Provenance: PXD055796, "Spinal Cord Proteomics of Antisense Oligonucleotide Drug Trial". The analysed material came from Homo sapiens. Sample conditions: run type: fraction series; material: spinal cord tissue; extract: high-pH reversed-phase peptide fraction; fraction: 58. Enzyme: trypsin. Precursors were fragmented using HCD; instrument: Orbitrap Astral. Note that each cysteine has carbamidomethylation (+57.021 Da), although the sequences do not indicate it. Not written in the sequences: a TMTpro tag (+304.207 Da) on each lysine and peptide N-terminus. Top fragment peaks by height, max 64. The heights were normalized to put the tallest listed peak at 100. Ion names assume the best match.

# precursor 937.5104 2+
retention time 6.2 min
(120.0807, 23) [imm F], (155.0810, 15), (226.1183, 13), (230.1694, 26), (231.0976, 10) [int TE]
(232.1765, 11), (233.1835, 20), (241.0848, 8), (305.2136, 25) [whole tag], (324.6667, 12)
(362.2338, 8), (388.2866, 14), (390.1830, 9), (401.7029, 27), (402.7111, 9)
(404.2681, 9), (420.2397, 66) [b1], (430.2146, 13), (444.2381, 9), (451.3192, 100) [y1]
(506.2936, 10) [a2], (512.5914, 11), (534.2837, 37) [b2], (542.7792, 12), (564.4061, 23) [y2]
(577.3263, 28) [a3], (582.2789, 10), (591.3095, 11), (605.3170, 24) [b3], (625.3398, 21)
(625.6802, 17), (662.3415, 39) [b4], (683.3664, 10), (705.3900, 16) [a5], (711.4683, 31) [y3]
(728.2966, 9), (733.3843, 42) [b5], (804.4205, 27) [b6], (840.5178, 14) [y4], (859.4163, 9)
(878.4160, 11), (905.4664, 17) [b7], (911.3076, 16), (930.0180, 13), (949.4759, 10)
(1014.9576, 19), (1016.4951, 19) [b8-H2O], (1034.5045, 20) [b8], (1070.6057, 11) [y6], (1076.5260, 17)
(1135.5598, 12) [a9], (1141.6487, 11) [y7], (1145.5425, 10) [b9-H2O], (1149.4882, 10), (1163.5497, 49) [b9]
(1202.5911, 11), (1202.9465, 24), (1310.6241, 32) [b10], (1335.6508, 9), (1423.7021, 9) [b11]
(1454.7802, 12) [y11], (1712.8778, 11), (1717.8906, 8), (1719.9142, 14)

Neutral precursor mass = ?
From (m/z − 1.00728) × 2 we get 1873.006 Da.

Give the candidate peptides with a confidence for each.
{"DNAGAATEEFIK": 0.99}

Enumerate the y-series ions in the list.
y1, y2, y3, y4, y6, y7 and y11.

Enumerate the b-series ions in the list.
b1, b2, b3, b4, b5, b6, b7, b8, b9, b10 and b11.